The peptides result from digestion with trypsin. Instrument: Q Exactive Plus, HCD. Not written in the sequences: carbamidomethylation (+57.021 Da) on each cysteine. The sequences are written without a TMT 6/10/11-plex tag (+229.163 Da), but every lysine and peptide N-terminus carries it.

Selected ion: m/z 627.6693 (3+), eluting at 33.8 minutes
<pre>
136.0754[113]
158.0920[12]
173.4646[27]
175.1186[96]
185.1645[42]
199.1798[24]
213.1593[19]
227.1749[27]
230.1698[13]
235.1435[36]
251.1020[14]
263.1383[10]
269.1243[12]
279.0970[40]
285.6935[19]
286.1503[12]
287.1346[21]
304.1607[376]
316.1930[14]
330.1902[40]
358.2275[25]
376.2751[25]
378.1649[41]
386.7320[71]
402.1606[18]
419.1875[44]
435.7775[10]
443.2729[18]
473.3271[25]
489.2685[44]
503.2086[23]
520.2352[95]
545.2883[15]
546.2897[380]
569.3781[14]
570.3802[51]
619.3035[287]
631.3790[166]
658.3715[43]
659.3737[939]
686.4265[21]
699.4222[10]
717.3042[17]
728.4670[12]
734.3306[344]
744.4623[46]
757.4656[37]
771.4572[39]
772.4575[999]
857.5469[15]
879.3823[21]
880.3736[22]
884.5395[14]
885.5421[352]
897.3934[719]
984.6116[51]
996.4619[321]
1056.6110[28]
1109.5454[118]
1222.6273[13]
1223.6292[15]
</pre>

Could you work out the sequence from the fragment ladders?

The uncharged mass of the precursor at m/z 627.6693 (3+) is 1879.986 Da.

y ions: C-terminus first, starting mass water plus a proton (19.018):
y1 175.1186: +156.1008 = R
y2 304.1607: +129.0421 = E
y3 419.1875: +115.0268 = D
y4 520.2352: +101.0477 = T
y5 619.3035: +99.0683 = V
y6 734.3306: +115.0271 = D
y7 897.3934: +163.0628 = Y
y8 996.4619: +99.0685 = V
y9 1109.5454: +113.0835 = L/I
y10 1222.6273: +113.0819 = L/I
Last y -> MH+ (whole peptide): 658.37 = a gap that this step does not resolve

The b-ion series, read from the N-terminus, with a start of 1.007 (one proton):
b 358.2275: +357.2202 = maybe Q, or A + G, after taking off the terminal +229.16; order not shown
b 489.2685: +131.0410 = M
b 546.2897: +57.0212 = G
b 659.3737: +113.0840 = L/I
b 772.4575: +113.0838 = L/I
b 885.5421: +113.0846 = L/I
b 984.6116: +99.0695 = V

From these steps alone: <357.2202>MGLLLVYDVTDER. Leu and Ile weigh the same, so both are written L.

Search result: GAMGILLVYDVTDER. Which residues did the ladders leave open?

The gap of 357.2202 is (+229.16)-GA, calculated 357.222.
Peptide mass: 1879.992 Da (calculated).

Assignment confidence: 99%
Fragment ions: 175.1186 is y1, 304.1607 is y2, 419.1875 is y3, 520.2352 is y4, 619.3035 is y5, 734.3306 is y6, 897.3934 is y7, 996.4619 is y8, 1109.5454 is y9, 1222.6273 is y10, 358.2275 is b2, 489.2685 is b3, 546.2897 is b4, 659.3737 is b5, 772.4575 is b6, 885.5421 is b7, 984.6116 is b8, 158.0920 is y1-NH3, 286.1503 is y2-H2O, 287.1346 is y2-NH3, 402.1606 is y3-NH3, 503.2086 is y4-NH3, 717.3042 is y6-NH3, 879.3823 is y7-H2O, 880.3736 is y7-NH3, 631.3790 is a5, 744.4623 is a6, 857.5469 is a7, 185.1645 is int LV-CO, 199.1798 is int IL-CO, 213.1593 is int LV, 227.1749 is int IL, 235.1435 is int VY-CO, 251.1020 is int YD-CO, 263.1383 is int VY, 279.0970 is int YD, 378.1649 is int VYD, 136.0754 is imm. Y, 230.1698 is cleaved tag, 1223.6292 is y10 M+1